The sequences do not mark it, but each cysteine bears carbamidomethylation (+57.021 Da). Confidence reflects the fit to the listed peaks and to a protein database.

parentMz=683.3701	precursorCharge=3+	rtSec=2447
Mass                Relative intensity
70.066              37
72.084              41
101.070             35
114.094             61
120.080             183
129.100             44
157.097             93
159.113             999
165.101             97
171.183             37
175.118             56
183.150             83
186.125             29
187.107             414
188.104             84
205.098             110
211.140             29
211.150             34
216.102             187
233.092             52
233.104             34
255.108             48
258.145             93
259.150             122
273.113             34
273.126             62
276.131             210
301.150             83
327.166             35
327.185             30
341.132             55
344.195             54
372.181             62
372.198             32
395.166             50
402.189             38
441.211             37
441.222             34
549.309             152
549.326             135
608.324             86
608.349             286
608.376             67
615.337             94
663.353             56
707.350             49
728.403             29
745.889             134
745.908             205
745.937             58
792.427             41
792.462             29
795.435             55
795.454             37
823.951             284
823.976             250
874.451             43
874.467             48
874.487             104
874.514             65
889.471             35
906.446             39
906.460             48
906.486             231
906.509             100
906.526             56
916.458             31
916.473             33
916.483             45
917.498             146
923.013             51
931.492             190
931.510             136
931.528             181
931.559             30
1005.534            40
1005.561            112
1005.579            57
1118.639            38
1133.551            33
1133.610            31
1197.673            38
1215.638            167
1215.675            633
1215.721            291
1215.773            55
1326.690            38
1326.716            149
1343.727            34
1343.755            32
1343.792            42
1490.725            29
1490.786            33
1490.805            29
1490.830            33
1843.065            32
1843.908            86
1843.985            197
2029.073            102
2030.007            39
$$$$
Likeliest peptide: SVNTGVFQPLVNKDFGVAR (secure, 99%)
Chemical formula: C92H146N26O27
Theoretical neutral mass: 2047.0851 Da
Matched intensity: 52%
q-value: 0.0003
Protein's organism: Streptomyces globisporus
Assignments: 70.07 [immonium P], 101.07 [immonium Q], 120.08 [immonium F], 129.10 [int. GV-CO], 157.10 [int. GV], 159.11 [a(2)], 175.12 [y(1)], 187.11 [b(2)], 205.10 [int. FG], 258.15 [int. TGV], 276.13 [int. FQ], 301.15 [b(3)], 441.21 [b(5)-H2O], 549.31 [y(5)], 608.35 [y(11)^2+], 745.91 [y(13)^2+], 792.43 [y(7)], 795.44 [y(14)^2+], 823.95 [y(15)^2+], 874.49 [y(16)^2+], 906.49 [y(8)], 931.49 [y(17)^2+], 1005.56 [y(9)], 1118.64 [y(10)], 1197.67 [y(11)-H2O], 1215.68 [y(11)], 1326.72 [y(12)-NH3], 1343.76 [y(12)], 1490.81 [y(13)], 1843.99 [y(17)-H2O]

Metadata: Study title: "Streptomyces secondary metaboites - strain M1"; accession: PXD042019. organism=Streptomyces globisporus. Recorded for this sample: strain: M1 (rhizosphere isolate); material: mycelium (intracellular proteins); time: 3 days; extract: tryptic/Lys-C peptides of TCA-precipitated protein. Peptides were generated by digestion with trypsin. Instrument of acquisition: TripleTOF 5600.